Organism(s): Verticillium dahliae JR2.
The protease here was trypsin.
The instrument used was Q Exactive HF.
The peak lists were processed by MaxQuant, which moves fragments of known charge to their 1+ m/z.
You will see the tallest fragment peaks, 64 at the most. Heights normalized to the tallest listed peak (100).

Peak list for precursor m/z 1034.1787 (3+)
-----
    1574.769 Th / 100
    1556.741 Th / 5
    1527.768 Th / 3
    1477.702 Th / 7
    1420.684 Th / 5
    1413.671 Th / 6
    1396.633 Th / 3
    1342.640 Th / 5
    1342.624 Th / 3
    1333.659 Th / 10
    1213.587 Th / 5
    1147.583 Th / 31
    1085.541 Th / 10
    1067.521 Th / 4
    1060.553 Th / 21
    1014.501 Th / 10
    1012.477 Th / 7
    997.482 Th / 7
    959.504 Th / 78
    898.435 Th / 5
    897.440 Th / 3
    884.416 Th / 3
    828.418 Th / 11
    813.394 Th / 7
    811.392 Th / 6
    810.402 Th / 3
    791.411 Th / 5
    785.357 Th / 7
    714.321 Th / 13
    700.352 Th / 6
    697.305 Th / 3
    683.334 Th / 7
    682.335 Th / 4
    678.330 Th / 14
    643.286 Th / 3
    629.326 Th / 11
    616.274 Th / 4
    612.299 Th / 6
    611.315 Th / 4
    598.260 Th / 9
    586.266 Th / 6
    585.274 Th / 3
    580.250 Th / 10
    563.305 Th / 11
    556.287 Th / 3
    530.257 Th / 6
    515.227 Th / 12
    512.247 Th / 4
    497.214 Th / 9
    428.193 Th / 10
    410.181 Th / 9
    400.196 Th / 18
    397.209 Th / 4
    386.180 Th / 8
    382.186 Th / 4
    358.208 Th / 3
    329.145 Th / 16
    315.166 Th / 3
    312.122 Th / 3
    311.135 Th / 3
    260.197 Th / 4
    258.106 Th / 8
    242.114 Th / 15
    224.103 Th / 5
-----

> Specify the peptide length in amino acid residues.
Residue count: 29.

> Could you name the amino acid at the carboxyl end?
That is lysine (K).

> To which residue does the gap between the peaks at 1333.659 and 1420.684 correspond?
The spacing of 87.025 matches serine (S), whose residue mass is 87.032.

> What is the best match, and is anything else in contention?
LSNSQVAQWAQEAIPGSWSTPAIDSSELK
Confidence: near certain, 99%

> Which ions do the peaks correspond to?
mz,ion
224.10,int. PGS-H2O
242.11,int. PGS
258.11,int. QE
260.20,y2
311.14,int. AQE-H2O
315.17,b3
329.15,int. AQE
386.18,int. AQW
397.21,int. PAID
428.19,int. PGSW
512.25,b5-H2O
515.23,int. WAQE
530.26,b5
563.31,y5
611.32,b6-H2O
612.30,b6-NH3
616.27,int. PGSWST
629.33,b6
678.33,y6
683.33,b7-NH3
791.41,y7
810.40,b8-H2O
811.39,b8-NH3
828.42,b8
959.50,y9
997.48,b9-NH3
1014.50,b9
1060.55,y10
1067.52,b10-H2O
1085.54,b10
1147.58,y11
1213.59,b11
1333.66,y12
1342.64,b12
1396.63,b13-NH3
1413.67,b13
1420.68,y13
1477.70,y14
1556.74,y15-H2O
1574.77,y15